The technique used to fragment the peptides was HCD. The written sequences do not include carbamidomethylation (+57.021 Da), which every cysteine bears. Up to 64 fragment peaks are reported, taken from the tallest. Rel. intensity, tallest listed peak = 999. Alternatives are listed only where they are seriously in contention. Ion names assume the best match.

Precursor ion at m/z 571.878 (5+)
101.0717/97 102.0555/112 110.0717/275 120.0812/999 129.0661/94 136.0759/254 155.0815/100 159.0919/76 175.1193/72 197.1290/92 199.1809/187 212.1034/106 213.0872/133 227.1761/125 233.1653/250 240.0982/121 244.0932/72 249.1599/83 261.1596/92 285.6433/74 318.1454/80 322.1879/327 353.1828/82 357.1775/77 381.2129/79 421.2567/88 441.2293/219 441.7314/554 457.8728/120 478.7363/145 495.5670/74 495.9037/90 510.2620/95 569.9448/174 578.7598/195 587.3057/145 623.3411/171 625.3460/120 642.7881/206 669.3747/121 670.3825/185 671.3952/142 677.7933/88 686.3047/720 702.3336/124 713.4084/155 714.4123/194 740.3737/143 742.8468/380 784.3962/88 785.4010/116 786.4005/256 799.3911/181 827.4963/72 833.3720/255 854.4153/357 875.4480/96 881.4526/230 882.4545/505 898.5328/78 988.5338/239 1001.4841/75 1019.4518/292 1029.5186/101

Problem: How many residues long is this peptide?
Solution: Length: 24 residues.

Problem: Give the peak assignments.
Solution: imm Q = 101.0717; imm E = 102.0555; imm H = 110.0717; imm F = 120.0812; int(GA) = 129.0661; imm W = 159.0919; y1 = 175.1193; int(LL-CO) = 199.1809; int(LL) = 227.1761; int(DQ) = 244.0932; y4-NH3 2+ = 285.6433; b3 = 322.1879; b4 = 421.2567; y11 3+ = 457.8728; y12 3+ = 495.5670; y12 3+ iso1 = 495.9037; y8 2+ = 578.7598; y4 = 587.3057; b6 = 625.3460; y10 2+ = 642.7881; y11-NH3 2+ = 677.7933; y11 2+ = 686.3047; y5 = 702.3336; b7 = 740.3737; y12 2+ = 742.8468; b14 2+ = 786.4005; y13 2+ = 799.3911; y6 = 833.3720; b8 = 854.4153; b9 = 1001.4841; y7 = 1019.4518

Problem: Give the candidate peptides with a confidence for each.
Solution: ALHVGFDNFEQLLSGAHWMDQHFR
Certainty: 0.99
Also possible: none